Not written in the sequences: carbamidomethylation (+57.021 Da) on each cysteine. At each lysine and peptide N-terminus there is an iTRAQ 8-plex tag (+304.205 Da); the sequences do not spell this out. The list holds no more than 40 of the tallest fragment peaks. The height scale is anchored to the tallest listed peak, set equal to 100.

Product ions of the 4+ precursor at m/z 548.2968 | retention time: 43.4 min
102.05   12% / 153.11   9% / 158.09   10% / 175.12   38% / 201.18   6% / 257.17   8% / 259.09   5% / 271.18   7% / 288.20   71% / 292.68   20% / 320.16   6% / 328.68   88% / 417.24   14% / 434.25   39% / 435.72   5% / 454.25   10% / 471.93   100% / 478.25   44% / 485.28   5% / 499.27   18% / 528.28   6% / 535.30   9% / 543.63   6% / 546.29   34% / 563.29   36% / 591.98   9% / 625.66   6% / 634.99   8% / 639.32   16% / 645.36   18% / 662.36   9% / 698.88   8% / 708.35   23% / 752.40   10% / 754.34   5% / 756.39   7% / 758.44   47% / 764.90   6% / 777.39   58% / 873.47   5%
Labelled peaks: 175.12 = y1; 288.20 = y2; 417.24 = y3; 546.29 = y4; 645.36 = y5; 758.44 = y6; 873.47 = y7; 471.93 = y11^3+; 764.90 = y12^2+; 434.25 = b1; 563.29 = b2; 662.36 = b3; 777.39 = b4; 478.25 = b9^3+; 591.98 = b12^3+; 634.99 = b13^3+; 158.09 = y1-NH3; 271.18 = y2-NH3; 528.28 = y4-H2O; 698.88 = y11-NH3^2+; 756.39 = y12-NH3^2+; 708.35 = b9-NH3^2+; 535.30 = a2; 259.09 = internal-EE; 102.05 = imm E
Candidate: EEVDVRREDLVEEIR
ID confidence: near certain
Next best: nothing close
Modifications: only the fixed ones | Error: -0.6 ppm | Backbone bonds with an ion: 11 of 14 | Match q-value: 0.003 | Order not fixed by the main ion series: V5-E8

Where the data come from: The analysed material came from Rattus rattus. Recorded for this sample: material: INS-1E insulinoma cells; strain: INS-1E. Peptides were produced with trypsin as the protease. Spectra from LTQ Orbitrap Velos, fragmentation method HCD.